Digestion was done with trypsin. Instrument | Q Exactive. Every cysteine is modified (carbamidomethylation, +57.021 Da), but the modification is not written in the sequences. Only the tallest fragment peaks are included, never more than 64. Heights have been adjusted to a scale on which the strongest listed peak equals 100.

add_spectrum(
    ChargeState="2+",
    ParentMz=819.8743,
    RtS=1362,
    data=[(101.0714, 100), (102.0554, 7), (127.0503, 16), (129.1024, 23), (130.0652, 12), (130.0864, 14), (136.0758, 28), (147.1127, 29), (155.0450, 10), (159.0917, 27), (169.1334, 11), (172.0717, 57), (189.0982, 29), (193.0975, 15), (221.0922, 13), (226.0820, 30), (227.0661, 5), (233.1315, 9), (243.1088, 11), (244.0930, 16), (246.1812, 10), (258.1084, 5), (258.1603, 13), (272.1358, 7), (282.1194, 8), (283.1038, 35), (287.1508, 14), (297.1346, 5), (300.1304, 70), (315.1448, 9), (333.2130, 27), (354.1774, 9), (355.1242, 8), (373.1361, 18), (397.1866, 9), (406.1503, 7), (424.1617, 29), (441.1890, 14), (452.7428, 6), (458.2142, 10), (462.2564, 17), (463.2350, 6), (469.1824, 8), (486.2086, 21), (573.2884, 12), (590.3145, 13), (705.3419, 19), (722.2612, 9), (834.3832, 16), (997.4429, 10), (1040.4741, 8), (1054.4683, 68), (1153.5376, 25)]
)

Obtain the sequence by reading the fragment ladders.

The neutral mass calculated from the precursor m/z 819.8743 and charge 2+ is 1637.734 Da.

Here is the y series, read from the C-terminus and starting from water plus a proton (19.018):
y1 147.1127: +128.0949 = K
y2 246.1812: +99.0685 = V
y3 333.2130: +87.0318 = S
y4 462.2564: +129.0434 = E
y5 590.3145: +128.0581 = Q
y6 705.3419: +115.0274 = D
y7 834.3832: +129.0413 = E
y8 997.4429: +163.0597 = Y
y9 1054.4683: +57.0254 = G
y10 1153.5376: +99.0693 = V
MH+ minus the last y ion: 485.20 = residues left unassigned

b ladder, read from the N-terminal end, beginning with a proton (1.007):
b2 172.0717: +171.0644 = possibly G + N
b3 300.1304: +128.0587 = Q
b4 486.2086: +186.0782 = W

Putting the steps together: [gap 171.0644]QWVGYEDQESVK. This is not a full sequence.

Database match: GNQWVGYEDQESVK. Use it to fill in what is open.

The gap of 171.0644 is GN, calculated 171.064.
The whole peptide comes to 1637.732 Da, against 1637.734 measured.

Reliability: 0.99
Fragment assignments:
101.0714 → imm. Q
102.0554 → imm. E
129.1024 → y1-H2O
130.0864 → y1-NH3
136.0758 → imm. Y
147.1127 → y1
155.0450 → b2-NH3
159.0917 → imm. W
172.0717 → b2
193.0975 → internal GY-CO
221.0922 → internal GY
243.1088 → internal NQ
244.0930 → internal DQ
246.1812 → y2
258.1084 → internal QE
272.1358 → a3
282.1194 → b3-H2O
283.1038 → b3-NH3
287.1508 → internal QW-CO
300.1304 → b3
315.1448 → internal QW
333.2130 → y3
355.1242 → internal EDQ-H2O
373.1361 → internal EDQ
458.2142 → a4
462.2564 → y4
469.1824 → b4-NH3
486.2086 → b4
573.2884 → y5-NH3
590.3145 → y5
705.3419 → y6
834.3832 → y7
997.4429 → y8
1054.4683 → y9
1153.5376 → y10